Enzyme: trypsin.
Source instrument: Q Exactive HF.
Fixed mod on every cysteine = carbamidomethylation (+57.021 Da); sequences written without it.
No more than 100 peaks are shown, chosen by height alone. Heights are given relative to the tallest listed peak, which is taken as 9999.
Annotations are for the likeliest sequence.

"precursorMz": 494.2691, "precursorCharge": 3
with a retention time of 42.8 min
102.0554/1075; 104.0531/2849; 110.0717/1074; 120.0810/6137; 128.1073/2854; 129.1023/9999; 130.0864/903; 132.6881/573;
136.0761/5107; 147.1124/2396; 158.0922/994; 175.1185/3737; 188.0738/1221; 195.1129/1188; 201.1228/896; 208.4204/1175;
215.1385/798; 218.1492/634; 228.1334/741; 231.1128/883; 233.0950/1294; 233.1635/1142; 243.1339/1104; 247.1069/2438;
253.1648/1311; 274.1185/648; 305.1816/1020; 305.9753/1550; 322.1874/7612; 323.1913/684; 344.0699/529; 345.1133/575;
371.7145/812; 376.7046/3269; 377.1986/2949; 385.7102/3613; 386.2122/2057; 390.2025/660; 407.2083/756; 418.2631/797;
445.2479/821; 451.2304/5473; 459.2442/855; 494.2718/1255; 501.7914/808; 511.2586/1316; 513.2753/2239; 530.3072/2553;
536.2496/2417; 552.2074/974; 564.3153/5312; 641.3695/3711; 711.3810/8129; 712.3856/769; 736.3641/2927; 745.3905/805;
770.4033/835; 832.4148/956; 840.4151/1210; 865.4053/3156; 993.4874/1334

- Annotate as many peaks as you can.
  175.1185: y1, 322.1874: y2, 451.2304: y3, 564.3153: y4, 711.3810: y5, 840.4151: y6, 513.2753: b4, 641.3695: b5, 770.4033: b6, 385.7102: b6++, 459.2442: b7++, 158.0922: y1-NH3, 253.1648: b2-NH3, 376.7046: b6-H2O++, 377.1986: b6-NH3++, 215.1385: int(LE-CO), 243.1339: int(LE), 390.2025: int(EFL), 102.0554: immonium E, 120.0810: immonium F, 323.1913: y2 isotope, 386.2122: b6++ isotope, 712.3856: y5 isotope

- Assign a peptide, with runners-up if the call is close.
  - LRENKEFLEFR (near certain, 99%)
Probable second peptide in the scan: MEDIKESIETMR/3 at m/z 494.57, with 407.2083: y3, 536.2496: y4, 736.3641: y6, 865.4053: y7